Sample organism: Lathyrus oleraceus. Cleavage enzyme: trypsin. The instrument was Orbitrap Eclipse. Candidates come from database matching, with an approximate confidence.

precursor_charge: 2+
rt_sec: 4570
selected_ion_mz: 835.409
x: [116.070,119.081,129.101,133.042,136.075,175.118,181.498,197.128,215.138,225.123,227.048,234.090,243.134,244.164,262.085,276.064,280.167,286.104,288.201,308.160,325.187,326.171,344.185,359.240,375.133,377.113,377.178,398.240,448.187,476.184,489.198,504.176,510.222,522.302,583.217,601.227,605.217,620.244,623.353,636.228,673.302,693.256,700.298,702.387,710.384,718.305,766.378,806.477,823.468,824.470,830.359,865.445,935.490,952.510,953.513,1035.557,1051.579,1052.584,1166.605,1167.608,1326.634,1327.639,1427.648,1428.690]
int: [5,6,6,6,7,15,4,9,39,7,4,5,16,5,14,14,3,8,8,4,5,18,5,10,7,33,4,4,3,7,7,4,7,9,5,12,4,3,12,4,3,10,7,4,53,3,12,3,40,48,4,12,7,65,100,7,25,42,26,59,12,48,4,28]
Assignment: ELTC(cam)DVELSTYAIR
Certainty: 99%
Calculated monoisotopic mass: 1668.8029 Da
Backbone bonds with an ion: 12 of 13
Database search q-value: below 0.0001
Observed mass: 1668.803 Da
Order not shown by the fragments: E1-L2
Peak annotations: 175.118: y1 | 288.201: y2 | 359.240: y3 | 522.302: y4 | 623.353: y5 | 710.384: y6 | 823.468: y7 | 952.510: y8 | 1051.579: y9 | 1166.605: y10 | 1326.634: y11 | 243.134: b2 | 344.185: b3 | 718.305: b6 | 935.490: y8-NH3 | 225.123: b2-H2O | 326.171: b3-H2O | 601.227: b5-H2O | 700.298: b6-H2O | 215.138: a2 | 234.090: internal-TC(cam)-CO | 262.085: internal-TC(cam) | 276.064: internal-C(cam)D | 375.133: internal-C(cam)DV | 377.113: internal-TC(cam)D | 476.184: internal-TC(cam)DV | 504.176: internal-C(cam)DVE | 133.042: imm(C(cam)) | 136.075: imm(Y)